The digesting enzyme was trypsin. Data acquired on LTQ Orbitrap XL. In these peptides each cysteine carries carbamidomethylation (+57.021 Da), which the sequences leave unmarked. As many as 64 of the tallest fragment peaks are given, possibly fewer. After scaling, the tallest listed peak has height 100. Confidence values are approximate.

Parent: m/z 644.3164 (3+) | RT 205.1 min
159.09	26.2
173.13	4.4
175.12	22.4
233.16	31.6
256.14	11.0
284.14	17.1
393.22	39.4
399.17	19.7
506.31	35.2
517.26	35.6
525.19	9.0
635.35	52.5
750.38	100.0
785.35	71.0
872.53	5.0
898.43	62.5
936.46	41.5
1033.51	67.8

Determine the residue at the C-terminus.
Residue: arginine (R).

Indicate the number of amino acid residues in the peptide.
Its length is 15 residues.

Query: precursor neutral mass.
First m/z − 1.00728, then × 3: 1929.927 Da.

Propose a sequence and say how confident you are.
1. LFEEHEIPWDELAFR (99%)

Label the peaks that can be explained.
- 159.09: imm. W
- 175.12: y1+
- 233.16: a2+
- 256.14: internal-PW-CO
- 284.14: internal-PW
- 393.22: y3+
- 399.17: internal-PWD
- 506.31: y4+
- 517.26: y8++
- 525.19: internal-EEHE
- 635.35: y5+
- 750.38: y6+
- 785.35: b6+
- 898.43: b7+
- 936.46: y7+
- 1033.51: y8+

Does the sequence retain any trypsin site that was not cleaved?
None.

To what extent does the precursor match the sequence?
Error +0.7 ppm vs. calculated m/z 644.3160.